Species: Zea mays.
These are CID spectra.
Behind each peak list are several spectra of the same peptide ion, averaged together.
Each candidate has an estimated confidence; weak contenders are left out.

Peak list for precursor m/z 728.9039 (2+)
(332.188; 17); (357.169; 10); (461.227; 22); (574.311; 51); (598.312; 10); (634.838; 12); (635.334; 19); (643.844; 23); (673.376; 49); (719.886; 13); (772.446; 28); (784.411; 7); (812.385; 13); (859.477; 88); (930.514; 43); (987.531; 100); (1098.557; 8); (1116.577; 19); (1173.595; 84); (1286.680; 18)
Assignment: AVLGEGASVVLEGQK
P(correct): 0.99
Runners-up: -
Mods: none | Elemental formula: C63H109N17O22 | Calculated monoisotopic mass: 1455.7933 Da | Bond coverage: 11 of 14
Interpreted peaks: 332.19 y3, 461.23 y4, 574.31 y5, 673.38 y6, 772.45 y7, 859.48 y8, 930.51 y9, 987.53 y10, 1116.58 y11, 1173.60 y12, 1286.68 y13, 643.84 y13++, 598.31 b7, 784.41 b9, 1098.56 y11-H2O, 634.84 y13-H2O++, 635.33 y13-NH3++, 719.89 precursor-H2O++, 357.17 LGEG internal